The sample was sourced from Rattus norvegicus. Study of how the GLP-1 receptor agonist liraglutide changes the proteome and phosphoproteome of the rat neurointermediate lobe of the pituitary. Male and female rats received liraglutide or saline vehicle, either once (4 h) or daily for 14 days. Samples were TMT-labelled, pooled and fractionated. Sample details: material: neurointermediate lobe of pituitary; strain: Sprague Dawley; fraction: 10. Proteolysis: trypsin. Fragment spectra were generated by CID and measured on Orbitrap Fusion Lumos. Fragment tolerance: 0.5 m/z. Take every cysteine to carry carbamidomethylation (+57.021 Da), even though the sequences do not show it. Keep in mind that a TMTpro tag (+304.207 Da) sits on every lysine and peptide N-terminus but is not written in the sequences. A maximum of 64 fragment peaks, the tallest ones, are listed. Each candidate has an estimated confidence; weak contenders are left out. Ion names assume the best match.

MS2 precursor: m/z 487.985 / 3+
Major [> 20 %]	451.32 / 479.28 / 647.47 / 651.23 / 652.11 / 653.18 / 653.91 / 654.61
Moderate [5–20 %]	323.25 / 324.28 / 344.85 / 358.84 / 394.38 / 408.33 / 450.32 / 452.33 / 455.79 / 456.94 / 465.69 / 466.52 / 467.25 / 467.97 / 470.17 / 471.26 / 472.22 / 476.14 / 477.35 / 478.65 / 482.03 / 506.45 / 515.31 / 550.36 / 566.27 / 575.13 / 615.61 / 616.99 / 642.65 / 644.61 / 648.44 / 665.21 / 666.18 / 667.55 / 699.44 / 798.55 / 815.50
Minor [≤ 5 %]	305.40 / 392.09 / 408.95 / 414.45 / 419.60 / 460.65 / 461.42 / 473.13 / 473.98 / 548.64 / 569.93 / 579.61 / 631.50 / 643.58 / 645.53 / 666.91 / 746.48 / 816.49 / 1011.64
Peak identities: 647.47 = y3 | 451.32 = y1 | 815.50 = b5 | 408.33 = b5++ | 482.03 = p-H2O+++ | 324.28 = y3++ | 456.94 = b6++ | 550.36 = y2 | 452.33 = y1 13C | 648.44 = y3 13C | 358.84 = b4++ | 506.45 = b7++ | 461.42 = b1 | 816.49 = b5 13C | 1011.64 = b7 | 746.48 = y4
Possible sequences:
* RPSAVPVK [0.99]
Theoretical neutral mass: 1460.9324 Da | Share of listed intensity explained: 20% | Bond coverage: 5 of 7 | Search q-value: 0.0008 | From protein: Cytoskeleton-associated protein 5 (Ckap5, A0A8I6ALB1) | Protein positions: 1426-1433 | Protein's organism: Rattus norvegicus | Order not fixed by the main ion series: P2-A4